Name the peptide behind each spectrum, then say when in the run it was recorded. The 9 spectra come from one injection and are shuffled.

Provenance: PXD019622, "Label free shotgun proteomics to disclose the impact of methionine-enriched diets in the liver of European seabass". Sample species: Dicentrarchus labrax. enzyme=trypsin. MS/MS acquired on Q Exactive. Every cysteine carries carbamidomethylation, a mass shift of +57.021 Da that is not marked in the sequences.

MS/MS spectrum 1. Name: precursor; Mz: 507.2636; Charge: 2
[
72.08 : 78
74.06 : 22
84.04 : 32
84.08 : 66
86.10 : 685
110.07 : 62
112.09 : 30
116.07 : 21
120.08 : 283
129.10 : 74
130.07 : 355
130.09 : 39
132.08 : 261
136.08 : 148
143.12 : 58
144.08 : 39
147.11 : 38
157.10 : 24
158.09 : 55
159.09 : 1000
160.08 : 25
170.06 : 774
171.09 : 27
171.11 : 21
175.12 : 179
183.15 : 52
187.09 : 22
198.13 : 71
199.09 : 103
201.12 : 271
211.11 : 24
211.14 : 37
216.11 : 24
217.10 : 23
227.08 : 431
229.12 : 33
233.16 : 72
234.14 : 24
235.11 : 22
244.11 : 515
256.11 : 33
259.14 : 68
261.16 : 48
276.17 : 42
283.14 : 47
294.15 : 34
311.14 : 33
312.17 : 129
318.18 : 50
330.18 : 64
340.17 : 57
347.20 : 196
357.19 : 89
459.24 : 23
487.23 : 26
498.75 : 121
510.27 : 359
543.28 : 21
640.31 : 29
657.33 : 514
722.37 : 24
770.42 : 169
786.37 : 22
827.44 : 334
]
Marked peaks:
imm. W: 159.09
imm. L/I: 86.10
b2: 244.11
y5: 657.33
y4: 510.27
y7: 827.44
imm. F: 120.08
y3: 347.20
y1: 175.12
y6: 770.42
imm. Y: 136.08
precursor-NH3^2: 498.75
b3: 357.19
LF-CO internal: 233.16
y2-NH3: 259.14
y3-NH3: 330.18
GL-CO internal: 143.12
y1-NH3: 158.09
GLF internal: 318.18
LF internal: 261.16
FY-CO internal: 283.14
y2: 276.17
FY internal: 311.14
imm. R-NH3: 112.09
y5-NH3: 640.31
a2: 216.11
imm. T: 74.06
YA internal: 235.11
GL internal: 171.11
Matches:
1. WGLFYATR, near certain
RT: 99.0 min

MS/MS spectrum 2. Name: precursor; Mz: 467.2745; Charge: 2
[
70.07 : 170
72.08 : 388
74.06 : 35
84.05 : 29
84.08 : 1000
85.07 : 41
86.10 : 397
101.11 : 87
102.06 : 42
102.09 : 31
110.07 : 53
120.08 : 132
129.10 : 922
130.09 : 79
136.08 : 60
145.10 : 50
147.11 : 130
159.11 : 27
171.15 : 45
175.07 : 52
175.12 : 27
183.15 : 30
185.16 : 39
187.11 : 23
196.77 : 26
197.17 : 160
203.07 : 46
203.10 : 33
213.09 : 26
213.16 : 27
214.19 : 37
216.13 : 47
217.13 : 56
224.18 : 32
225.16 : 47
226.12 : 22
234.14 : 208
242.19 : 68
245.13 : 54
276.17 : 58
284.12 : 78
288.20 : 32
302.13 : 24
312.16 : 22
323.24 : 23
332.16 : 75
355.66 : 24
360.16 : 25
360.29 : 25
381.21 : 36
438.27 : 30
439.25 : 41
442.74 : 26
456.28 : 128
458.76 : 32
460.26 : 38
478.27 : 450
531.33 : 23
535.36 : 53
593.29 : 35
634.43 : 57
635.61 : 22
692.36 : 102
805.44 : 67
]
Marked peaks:
imm. K-NH3: 84.08
y1-H2O: 129.10
y4: 478.27
imm. L/I: 86.10
imm. V: 72.08
y2: 234.14
imm. P: 70.07
imm. F: 120.08
y1: 147.11
b4: 456.28
y6: 692.36
a1: 101.11
y1-NH3: 130.09
PFS internal: 332.16
b2: 242.19
y7: 805.44
PF-CO internal: 217.13
PF internal: 245.13
b2-NH3: 225.16
y2-H2O: 216.13
b4-NH3: 439.25
IV-CO internal: 185.16
y4-H2O: 460.26
a2: 214.19
y3: 381.21
y5: 593.29
b2-H2O: 224.18
precursor-NH3^2: 458.76
b4-H2O: 438.27
IV internal: 213.16
DP internal: 213.09
DPF internal: 360.16
b3-H2O: 323.24
VDP internal: 312.16
Matches:
1. KIVDPFSK, near certain
RT: 39.2 min

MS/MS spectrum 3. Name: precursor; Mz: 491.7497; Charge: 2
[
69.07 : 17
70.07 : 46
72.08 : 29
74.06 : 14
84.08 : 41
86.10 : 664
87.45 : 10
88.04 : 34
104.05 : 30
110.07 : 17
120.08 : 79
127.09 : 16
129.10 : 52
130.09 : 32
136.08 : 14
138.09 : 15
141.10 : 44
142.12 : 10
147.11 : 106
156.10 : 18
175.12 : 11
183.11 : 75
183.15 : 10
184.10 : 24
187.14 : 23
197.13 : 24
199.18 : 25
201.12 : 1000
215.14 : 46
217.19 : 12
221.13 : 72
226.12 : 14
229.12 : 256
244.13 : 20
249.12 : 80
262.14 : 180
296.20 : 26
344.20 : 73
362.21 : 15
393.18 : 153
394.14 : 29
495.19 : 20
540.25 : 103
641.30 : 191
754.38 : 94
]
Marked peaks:
a2: 201.12
imm. L/I: 86.10
b2: 229.12
y5: 641.30
y2: 262.14
y3: 393.18
y1: 147.11
y4: 540.25
y6: 754.38
TF internal: 249.12
imm. F: 120.08
ITF-H2O internal: 344.20
TF-CO internal: 221.13
y1-H2O: 129.10
IT internal: 215.14
imm. K-NH3: 84.08
a1: 88.04
y1-NH3: 130.09
imm. M: 104.05
FMD internal: 394.14
IT-H2O internal: 197.13
IT-CO internal: 187.14
TFMD internal: 495.19
y2-H2O: 244.13
ITF internal: 362.21
imm. T: 74.06
Matches:
1. DLITFMDK, near certain
RT: 105.7 min

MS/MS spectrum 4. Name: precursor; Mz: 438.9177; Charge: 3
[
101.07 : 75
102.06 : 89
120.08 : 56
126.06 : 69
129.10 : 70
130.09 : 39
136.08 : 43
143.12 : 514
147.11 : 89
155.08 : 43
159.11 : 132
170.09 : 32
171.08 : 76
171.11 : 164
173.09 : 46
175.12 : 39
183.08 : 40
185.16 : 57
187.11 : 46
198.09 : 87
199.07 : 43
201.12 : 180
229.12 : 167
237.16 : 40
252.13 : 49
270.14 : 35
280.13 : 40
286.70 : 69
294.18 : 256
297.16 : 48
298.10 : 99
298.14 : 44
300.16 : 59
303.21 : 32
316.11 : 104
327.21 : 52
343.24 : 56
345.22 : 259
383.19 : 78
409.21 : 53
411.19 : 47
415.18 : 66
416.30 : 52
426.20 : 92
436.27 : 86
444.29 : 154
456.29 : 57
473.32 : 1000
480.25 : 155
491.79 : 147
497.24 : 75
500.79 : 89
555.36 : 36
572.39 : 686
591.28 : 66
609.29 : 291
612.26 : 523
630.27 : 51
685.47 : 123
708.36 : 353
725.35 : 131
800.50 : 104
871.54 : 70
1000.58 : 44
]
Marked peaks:
y4: 473.32
y5: 572.39
b6-H2O: 612.26
GL-CO internal: 143.12
VE-CO internal: 201.12
VE internal: 229.12
GL internal: 171.11
y9-H2O^2: 491.79
SV-CO internal: 159.11
b7-H2O: 725.35
y6: 685.47
EAD internal: 316.11
y7: 800.50
EAD-H2O internal: 298.10
b4-H2O: 426.20
y9^2: 500.79
y1: 147.11
imm. E: 102.06
b2-H2O: 198.09
y8^2: 436.27
a1: 101.07
b5-H2O: 497.24
y8: 871.54
y1-H2O: 129.10
y5^2: 286.70
VEAD internal: 415.18
VEA internal: 300.16
y4-NH3: 456.29
y6^2: 343.24
y3: 416.30
GLR internal: 327.21
b6: 630.27
b3-H2O: 297.16
SV internal: 187.11
b3-NH3: 298.14
y9: 1000.58
b2-NH3: 199.07
y4^2: 237.16
y1-NH3: 130.09
y5-NH3: 555.36
y2: 303.21
Matches:
1. QSVEADIVGLRK, near certain
RT: 52.9 min

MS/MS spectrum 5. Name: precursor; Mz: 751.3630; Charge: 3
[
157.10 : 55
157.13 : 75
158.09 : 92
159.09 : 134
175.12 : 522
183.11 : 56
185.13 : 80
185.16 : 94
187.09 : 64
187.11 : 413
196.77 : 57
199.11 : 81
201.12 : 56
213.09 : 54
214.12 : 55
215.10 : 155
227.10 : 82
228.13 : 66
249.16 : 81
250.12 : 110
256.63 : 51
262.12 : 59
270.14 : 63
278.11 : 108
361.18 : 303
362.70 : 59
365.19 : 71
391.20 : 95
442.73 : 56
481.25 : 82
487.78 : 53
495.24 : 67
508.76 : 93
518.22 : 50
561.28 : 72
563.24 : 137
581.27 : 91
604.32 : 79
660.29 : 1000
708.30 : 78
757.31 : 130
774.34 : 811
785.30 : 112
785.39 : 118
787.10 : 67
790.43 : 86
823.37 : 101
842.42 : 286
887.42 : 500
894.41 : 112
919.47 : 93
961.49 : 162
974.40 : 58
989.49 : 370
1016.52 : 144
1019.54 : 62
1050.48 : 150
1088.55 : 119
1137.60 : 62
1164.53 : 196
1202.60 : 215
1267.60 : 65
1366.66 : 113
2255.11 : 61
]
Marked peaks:
y6: 660.29
y7: 774.34
y1: 175.12
y8: 887.42
b10: 989.49
y3: 361.18
b9: 842.42
b12: 1202.60
y10: 1164.53
a10: 961.49
y9: 1050.48
y5: 563.24
y7-NH3: 757.31
b11: 1088.55
b8: 785.39
NY-CO internal: 250.12
NY internal: 278.11
NYL internal: 391.20
y1-NH3: 158.09
b7-H2O: 604.32
b4: 365.19
b10^2: 495.24
b3: 228.13
SL-H2O internal: 183.11
SL internal: 201.12
VN internal: 214.12
Matches:
1. VAGHSLGYGFVNYLNPSDADR, near certain
RT: 98.6 min

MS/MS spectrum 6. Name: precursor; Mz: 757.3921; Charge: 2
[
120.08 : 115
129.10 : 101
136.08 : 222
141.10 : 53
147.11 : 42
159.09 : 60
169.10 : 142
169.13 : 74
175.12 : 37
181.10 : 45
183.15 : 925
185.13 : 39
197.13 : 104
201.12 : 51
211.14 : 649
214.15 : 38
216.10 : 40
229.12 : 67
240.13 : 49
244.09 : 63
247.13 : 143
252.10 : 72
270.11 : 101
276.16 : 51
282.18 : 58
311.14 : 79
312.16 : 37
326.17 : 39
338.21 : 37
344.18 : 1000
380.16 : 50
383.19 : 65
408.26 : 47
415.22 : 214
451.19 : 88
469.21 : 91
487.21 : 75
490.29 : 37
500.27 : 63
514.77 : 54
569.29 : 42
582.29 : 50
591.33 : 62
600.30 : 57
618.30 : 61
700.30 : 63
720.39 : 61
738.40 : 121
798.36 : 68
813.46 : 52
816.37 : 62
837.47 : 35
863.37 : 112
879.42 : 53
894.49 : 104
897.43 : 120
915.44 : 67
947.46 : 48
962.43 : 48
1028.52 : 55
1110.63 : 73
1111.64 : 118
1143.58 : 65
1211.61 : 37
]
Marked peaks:
y3: 344.18
y4: 415.22
y2: 247.13
b9-H2O: 897.43
b5-H2O: 469.21
b3-H2O: 311.14
b5: 487.21
b8-H2O: 798.36
b9: 915.44
y2-H2O: 229.12
b8: 816.37
API internal: 282.18
b6: 600.30
b10: 1028.52
b6-H2O: 582.29
AAP internal: 240.13
y3-H2O: 326.17
Matches:
1. EAQSALDTVLAAPID, near certain
Probably mixed in: WGEAGAQYVVESTGVFTTIEK, 3+, precursor 758.04. Ions: y1 147.11, y2 276.16, y4 490.29, y5 591.33, b7 700.30, y6 738.40, y7 837.47, b8 863.37, y8 894.49, b9 962.43, y11 1211.61
RT: 132.7 min

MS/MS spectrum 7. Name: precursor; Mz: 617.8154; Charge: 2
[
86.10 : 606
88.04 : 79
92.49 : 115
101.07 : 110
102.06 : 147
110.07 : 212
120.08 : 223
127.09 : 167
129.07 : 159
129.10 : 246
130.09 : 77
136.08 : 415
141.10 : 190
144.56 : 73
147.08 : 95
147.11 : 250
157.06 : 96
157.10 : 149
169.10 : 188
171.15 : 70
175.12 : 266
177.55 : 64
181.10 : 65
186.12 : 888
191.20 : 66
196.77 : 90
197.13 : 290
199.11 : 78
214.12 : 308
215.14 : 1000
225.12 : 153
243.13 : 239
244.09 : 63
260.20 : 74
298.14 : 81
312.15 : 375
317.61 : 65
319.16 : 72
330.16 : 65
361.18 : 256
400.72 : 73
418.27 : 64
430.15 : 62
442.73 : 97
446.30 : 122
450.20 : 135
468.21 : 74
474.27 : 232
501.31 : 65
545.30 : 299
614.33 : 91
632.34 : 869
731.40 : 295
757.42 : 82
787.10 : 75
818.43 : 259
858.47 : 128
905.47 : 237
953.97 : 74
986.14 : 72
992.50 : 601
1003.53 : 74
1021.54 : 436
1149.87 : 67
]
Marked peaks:
a2: 215.14
y6: 632.34
imm. L/I: 86.10
y10: 992.50
b3-H2O: 312.15
y5: 545.30
y7: 731.40
y1: 175.12
y8: 818.43
y3: 361.18
b2: 243.13
y9: 905.47
y4: 474.27
b2-H2O: 225.12
a1: 102.06
y6-H2O: 614.33
y8-H2O^2: 400.72
b3: 330.16
Matches:
1. ELSSSVSALGER, near certain
RT: 50.4 min

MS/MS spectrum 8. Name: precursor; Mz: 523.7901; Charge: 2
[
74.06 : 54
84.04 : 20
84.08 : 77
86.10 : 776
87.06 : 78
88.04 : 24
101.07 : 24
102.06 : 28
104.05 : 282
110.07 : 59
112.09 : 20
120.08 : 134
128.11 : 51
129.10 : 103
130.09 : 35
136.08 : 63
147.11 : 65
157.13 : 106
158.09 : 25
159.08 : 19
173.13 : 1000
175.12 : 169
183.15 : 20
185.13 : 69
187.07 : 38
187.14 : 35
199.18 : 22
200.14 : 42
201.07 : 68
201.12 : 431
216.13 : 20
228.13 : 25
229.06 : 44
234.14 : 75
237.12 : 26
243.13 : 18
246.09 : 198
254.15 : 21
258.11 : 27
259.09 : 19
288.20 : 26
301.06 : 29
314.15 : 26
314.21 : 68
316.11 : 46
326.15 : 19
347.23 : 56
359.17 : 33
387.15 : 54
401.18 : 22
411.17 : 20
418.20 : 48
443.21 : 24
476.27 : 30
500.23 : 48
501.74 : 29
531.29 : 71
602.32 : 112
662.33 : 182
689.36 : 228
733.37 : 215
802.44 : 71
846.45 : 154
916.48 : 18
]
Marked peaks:
a2: 173.13
imm. L/I: 86.10
b2: 201.12
y7: 733.37
y6: 662.33
y8: 846.45
LA-CO internal: 157.13
y1-H2O: 129.10
imm. K-NH3: 84.08
y2: 234.14
LA internal: 185.13
b3: 314.21
y1: 147.11
y3: 347.23
AGEE internal: 387.15
GEE internal: 316.11
GE internal: 187.07
y1-NH3: 130.09
y4: 476.27
imm. E: 102.06
AGE internal: 258.11
y2-H2O: 216.13
imm. E-H2O: 84.04
EE internal: 259.09
GE-CO internal: 159.08
EL internal: 243.13
Matches:
1. SILAGEELSK, near certain
Probably mixed in: MNLSAIQDR, 2+, precursor 524.27. Ions: y1 175.12, b2 246.09, b3 359.17, y3 418.20, y4 531.29, y5 602.32, y6 689.36, y7 802.44, y8 916.48
RT: 50.5 min

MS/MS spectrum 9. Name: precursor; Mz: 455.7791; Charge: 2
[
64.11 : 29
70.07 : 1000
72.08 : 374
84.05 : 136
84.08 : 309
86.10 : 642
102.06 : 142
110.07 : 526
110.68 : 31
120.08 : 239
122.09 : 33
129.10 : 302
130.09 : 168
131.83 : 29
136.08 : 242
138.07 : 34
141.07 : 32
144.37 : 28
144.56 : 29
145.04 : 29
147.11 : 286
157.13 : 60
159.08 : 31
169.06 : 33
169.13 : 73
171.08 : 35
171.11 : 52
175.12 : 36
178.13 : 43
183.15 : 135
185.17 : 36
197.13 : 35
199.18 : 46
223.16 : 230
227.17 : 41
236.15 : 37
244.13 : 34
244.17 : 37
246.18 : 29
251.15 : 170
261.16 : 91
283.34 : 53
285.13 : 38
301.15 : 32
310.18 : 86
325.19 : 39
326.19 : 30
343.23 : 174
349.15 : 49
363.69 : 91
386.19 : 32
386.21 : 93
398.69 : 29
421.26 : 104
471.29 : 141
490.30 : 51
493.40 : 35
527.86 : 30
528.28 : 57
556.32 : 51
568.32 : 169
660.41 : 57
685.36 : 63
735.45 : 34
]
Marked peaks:
imm. P: 70.07
imm. L/I: 86.10
imm. H: 110.07
imm. V: 72.08
imm. K-NH3: 84.08
y1-H2O: 129.10
y1: 147.11
imm. F: 120.08
a2: 223.16
y3: 343.23
b2: 251.15
b5: 568.32
y1-NH3: 130.09
b4: 421.26
PV-CO internal: 169.13
y6: 660.41
AV internal: 171.11
y4: 490.30
PV internal: 197.13
y2: 246.18
Matches:
1. HIAVFPVK, near certain
Probably mixed in: RTQLGEPIPINK, 3+, precursor 455.93. Ions: y2 261.16, b3 386.21, y4 471.29, b5 556.32, b6 685.36
RT: 39.3 min